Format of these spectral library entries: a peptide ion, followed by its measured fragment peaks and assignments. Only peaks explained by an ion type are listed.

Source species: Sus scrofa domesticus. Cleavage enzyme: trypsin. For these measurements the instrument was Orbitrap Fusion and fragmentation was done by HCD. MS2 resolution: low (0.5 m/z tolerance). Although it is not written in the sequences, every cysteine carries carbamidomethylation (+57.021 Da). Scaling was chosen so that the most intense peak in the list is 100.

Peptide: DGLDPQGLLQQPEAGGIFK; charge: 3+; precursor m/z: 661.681
120.31 11 immonium F
147.20 11 y1
173.11 16 b2
286.21 22 b3
294.29 16 y2
401.34 15 b4
409.83 15 y8++
521.41 16 y5
592.51 31 y6
683.56 14 b7
796.60 28 b8
797.57 14 b8 13C
818.68 100 y8
819.66 51 y8 13C
Probability: 0.99

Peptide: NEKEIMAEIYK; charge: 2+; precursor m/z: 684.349
129.03 100 y1-H2O
136.02 44 immonium Y
147.16 37 y1
216.09 14 a2
244.06 27 b2
310.18 47 y2
355.15 42 b3-NH3
423.33 22 y3
484.26 11 b4-NH3
501.25 18 b4
562.80 19 y9++
614.37 11 b5
618.40 20 y10-H2O++
623.38 11 y5
745.39 12 b6
754.43 28 y6
755.37 14 y6 13C
867.48 30 y7
868.41 15 y7 13C
996.55 42 y8
997.49 25 y8 13C
1124.66 13 y9
Probability: 0.99

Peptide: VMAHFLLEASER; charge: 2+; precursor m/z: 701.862
175.17 22 y1
203.18 25 a2
231.19 20 b2
411.38 27 a4
439.30 26 b4
462.34 19 y4
551.61 45 y9++
558.41 15 a5
586.61 26 b5
591.44 26 y5
693.21 28 parent-H2O++
704.56 44 y6
817.66 76 y7
818.66 39 y7 13C
964.76 100 y8
965.78 66 y8 13C
1101.81 18 y9
1172.89 20 y10
1173.93 15 y10 13C
Probability: 0.99

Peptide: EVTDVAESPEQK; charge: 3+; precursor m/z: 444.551
129.06 100 y1-H2O
147.00 26 y1
201.08 67 a2
229.11 24 b2
251.15 37 y4++
257.11 29 y2-H2O
275.14 36 y2
312.12 20 b3-H2O
358.98 28 y6++
427.24 45 b4-H2O
501.30 71 y4
502.19 21 y4 13C
516.29 18 a5
552.30 20 y10++
588.30 37 y5
717.39 17 y6
Probability: 0.99